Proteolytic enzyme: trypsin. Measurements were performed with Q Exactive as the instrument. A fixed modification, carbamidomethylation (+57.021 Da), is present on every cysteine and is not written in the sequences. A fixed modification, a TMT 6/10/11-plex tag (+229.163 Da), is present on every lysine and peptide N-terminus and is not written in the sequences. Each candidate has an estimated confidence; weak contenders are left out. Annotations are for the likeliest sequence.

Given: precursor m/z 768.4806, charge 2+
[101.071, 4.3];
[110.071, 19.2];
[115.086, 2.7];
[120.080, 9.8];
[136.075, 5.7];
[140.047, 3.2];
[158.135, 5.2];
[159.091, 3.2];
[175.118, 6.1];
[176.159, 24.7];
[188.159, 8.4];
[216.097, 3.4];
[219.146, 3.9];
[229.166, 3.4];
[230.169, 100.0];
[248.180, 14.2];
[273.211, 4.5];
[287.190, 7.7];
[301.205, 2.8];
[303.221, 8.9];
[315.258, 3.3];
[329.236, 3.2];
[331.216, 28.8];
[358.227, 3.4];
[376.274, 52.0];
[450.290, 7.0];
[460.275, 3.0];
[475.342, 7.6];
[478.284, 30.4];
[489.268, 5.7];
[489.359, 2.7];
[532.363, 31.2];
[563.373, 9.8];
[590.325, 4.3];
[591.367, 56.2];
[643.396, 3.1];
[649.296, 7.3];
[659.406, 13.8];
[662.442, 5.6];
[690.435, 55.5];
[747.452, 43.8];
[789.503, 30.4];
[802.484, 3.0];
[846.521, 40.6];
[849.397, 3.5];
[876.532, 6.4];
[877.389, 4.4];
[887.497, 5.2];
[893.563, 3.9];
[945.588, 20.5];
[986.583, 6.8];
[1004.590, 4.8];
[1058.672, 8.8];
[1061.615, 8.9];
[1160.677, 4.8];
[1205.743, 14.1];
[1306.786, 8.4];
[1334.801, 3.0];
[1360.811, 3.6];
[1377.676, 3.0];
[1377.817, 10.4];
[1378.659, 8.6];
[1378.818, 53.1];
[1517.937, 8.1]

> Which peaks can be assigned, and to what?
376.27 -> y_1, 475.34 -> y_2, 532.36 -> y_3, 747.45 -> y_5, 846.52 -> y_6, 945.59 -> y_7, 1058.67 -> y_8, 1205.74 -> y_9, 331.22 -> b_1, 478.28 -> b_2, 591.37 -> b_3, 690.44 -> b_4, 789.50 -> b_5, 876.53 -> b_6, 1004.59 -> b_7, 1061.62 -> b_8, 1160.68 -> b_9, 643.40 -> y_4-NH3, 460.28 -> b_2-H2O, 986.58 -> b_7-H2O, 303.22 -> a_1, 450.29 -> a_2, 563.37 -> a_3, 662.44 -> a_4, 216.10 -> SQ internal, 101.07 -> imm Q, 120.08 -> imm F, 230.17 -> tag ion

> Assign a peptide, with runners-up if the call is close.
TFLVVSQGVK
Confidence in the match: 99%